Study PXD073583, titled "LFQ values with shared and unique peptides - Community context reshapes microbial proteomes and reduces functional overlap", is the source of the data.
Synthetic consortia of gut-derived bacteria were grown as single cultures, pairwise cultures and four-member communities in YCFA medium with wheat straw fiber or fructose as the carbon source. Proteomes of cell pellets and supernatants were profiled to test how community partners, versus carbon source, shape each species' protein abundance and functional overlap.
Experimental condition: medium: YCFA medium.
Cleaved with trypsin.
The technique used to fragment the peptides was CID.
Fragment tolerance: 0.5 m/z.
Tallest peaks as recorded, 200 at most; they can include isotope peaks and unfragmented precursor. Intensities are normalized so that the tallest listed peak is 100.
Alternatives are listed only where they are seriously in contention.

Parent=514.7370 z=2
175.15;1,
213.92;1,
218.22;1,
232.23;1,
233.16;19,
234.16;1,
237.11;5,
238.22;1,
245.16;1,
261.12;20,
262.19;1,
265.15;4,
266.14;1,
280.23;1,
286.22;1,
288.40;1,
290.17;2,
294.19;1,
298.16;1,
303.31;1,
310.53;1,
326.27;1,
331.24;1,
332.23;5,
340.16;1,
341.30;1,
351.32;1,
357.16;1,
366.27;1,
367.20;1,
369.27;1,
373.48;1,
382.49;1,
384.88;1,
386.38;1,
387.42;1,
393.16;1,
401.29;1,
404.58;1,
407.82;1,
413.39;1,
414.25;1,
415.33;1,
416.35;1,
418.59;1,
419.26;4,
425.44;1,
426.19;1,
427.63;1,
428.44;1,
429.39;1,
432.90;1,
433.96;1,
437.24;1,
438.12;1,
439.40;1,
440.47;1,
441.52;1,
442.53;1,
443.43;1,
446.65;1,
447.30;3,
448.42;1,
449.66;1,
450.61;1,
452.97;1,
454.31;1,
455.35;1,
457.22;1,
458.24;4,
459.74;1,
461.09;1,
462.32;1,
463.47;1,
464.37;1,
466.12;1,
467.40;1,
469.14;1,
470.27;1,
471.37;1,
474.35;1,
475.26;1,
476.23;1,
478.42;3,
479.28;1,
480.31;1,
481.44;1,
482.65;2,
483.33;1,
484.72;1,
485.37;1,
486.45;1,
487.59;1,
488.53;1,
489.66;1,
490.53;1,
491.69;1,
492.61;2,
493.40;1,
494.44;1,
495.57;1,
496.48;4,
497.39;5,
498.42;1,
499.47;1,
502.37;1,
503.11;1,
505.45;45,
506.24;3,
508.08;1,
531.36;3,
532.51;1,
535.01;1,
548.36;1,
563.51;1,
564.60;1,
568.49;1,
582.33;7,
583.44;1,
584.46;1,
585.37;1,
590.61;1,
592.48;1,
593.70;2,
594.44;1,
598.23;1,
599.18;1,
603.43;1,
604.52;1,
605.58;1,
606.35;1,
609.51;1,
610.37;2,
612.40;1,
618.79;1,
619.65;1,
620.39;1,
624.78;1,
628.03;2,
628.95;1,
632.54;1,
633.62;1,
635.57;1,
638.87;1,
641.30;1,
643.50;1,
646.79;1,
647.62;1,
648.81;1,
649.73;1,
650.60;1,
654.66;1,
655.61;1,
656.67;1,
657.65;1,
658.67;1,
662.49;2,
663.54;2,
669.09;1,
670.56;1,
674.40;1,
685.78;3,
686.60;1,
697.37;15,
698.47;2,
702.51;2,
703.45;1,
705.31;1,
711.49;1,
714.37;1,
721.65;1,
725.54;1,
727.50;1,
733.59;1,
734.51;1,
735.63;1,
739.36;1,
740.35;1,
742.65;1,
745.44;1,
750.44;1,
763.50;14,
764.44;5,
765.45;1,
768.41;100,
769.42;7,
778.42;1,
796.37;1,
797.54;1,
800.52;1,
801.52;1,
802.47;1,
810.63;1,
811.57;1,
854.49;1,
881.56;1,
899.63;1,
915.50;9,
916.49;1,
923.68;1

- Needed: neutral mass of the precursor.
  Mass (neutral) 1027.459 Da, computed as (m/z − 1.00728) × 2.

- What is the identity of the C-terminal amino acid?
  Arginine [R].

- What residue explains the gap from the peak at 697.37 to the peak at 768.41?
  The interval measures 71.04 and matches alanine (A), residue mass 71.04.

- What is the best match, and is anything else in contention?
  IFADYEDR (99%)

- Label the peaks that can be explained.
  233.16 = a2; 261.12 = b2; 332.23 = b3; 419.26 = y3; 447.30 = b4; 448.42 = b4 iso1; 458.24 = y7²⁺; 505.45 = prec-H2O²⁺; 697.37 = y5; 698.47 = y5 iso1; 768.41 = y6; 769.42 = y6 iso1; 915.50 = y7; 916.49 = y7 iso1

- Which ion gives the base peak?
  Ion: y6. m/z: 768.41. Corresponds to the last 6 residues (ADYEDR), charge 1+.

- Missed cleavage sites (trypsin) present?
  No missed sites.

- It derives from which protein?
  Alpha-1,4 glucan phosphorylase (SAMN02745229_03472, A0A1M6D8T3, Butyrivibrio fibrisolvens), residues 726 to 733.